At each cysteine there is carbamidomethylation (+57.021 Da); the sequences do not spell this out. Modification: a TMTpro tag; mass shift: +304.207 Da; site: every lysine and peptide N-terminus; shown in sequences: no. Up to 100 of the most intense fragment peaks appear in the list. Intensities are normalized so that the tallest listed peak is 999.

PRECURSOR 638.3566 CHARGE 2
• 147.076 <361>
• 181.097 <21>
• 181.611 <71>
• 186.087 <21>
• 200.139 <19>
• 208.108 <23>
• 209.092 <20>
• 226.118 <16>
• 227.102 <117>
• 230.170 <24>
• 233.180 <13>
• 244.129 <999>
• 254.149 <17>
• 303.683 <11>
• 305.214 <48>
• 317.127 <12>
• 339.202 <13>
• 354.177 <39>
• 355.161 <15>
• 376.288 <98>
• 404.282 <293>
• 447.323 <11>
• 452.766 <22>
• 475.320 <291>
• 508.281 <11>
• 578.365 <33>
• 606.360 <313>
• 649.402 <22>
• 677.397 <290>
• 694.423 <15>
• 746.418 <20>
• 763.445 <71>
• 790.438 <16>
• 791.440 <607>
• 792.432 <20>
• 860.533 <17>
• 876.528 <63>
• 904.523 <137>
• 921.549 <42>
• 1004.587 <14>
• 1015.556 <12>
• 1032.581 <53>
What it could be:
1. VAMANIQPQ (confidence 99%)
Modified residues: only the fixed ones | Calculated monoisotopic mass: 1274.6977 Da | Matched intensity: 91% | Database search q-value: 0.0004 | Cleavage: one end was not made by the enzyme
Explained peaks: 244.129: y2, 791.440: b5, 147.076: y1, 606.360: b3, 404.282: b1, 475.320: b2, 677.397: b4, 904.523: b6, 227.102: y2-NH3, 376.288: a1, 763.445: a5, 876.528: a6, 1032.581: b7, 305.214: cleaved tag, 354.177: y3-H2O, 578.365: a3, 649.402: a4, 186.087: internal AN, 226.118: y2-H2O, 355.161: y3-NH3, 1004.587: a7, 339.202: internal IQP, 1015.556: b7-NH3, 317.127: internal MAN, 447.323: a2

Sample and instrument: organism=Homo sapiens. Sample conditions: material: Merkel cell carcinoma cells. The digestion used trypsin. The spectra come from Orbitrap Eclipse, and fragmentation was by HCD.